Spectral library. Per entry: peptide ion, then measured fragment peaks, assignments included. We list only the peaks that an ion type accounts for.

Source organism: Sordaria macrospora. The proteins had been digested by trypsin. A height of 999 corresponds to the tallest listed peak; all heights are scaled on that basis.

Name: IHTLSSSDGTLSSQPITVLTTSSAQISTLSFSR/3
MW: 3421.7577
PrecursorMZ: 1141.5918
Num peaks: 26
262.151 123 y2+
294.181 381 PIT-H2O internal
312.191 179 PIT internal
409.218 138 y3+
496.251 588 y4+
609.333 124 y5+
710.381 209 y6+
797.417 999 y7+
841.399 90 b8+
910.491 557 y8+
981.453 107 b10-H2O+
999.468 199 b10+
1038.546 347 y9+
1094.531 133 b11-H2O+
1109.594 836 y10+
1112.543 328 b11+
1196.622 845 y11+
1199.577 141 b12+
1283.659 832 y12+
1384.714 354 y13+
1385.707 426 y13+ iso1
1396.660 194 b14-H2O+
1397.631 245 b14-NH3+
1414.690 591 b14+
1485.754 617 y14+
1707.849 234 b17-H2O+
Certainty: 99%

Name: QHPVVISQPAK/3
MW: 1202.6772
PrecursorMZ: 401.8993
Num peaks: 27
84.043 157 imm Q-NH3
84.081 151 imm K-NH3
86.097 908 imm L/I
101.071 66 a1+
110.071 152 imm H
129.102 219 y1-H2O+
130.087 116 y1-NH3+
147.113 258 y1+
169.097 79 PA internal
169.133 105 PV-CO internal
197.129 88 PV internal
216.098 104 SQ internal
218.150 82 y2+
248.114 209 b2-H2O+
249.098 332 b2-NH3+
266.125 189 b2+
315.202 999 y3+
425.252 69 y4-H2O+
426.234 134 y4-NH3+
444.234 179 b4-H2O+
445.219 259 b4-NH3+
462.246 244 b4+
530.294 600 y5+
543.306 114 b5-H2O+
544.287 223 b5-NH3+
561.315 440 b5+
643.380 237 y6+
Certainty: 99%

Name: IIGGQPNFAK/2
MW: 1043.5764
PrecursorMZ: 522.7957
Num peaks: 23
84.081 20 imm K-NH3
86.097 999 imm L/I
101.072 31 imm Q
129.102 39 y1-H2O+
130.087 18 y1-NH3+
147.113 30 y1+
199.180 745 a2+
201.125 13 y2-NH3+
212.103 38 PN internal
218.150 19 y2+
227.175 147 b2+
243.108 37 GGQ internal
356.194 31 IGGQ internal
359.169 50 PNF internal
365.219 40 y3+
430.209 36 PNFA internal
479.265 13 y4+
559.291 39 y5-NH3+
576.314 347 y5+
761.398 26 y7+
801.394 36 y8-NH3+
818.416 715 y8+
931.507 89 y9+
Certainty: 99%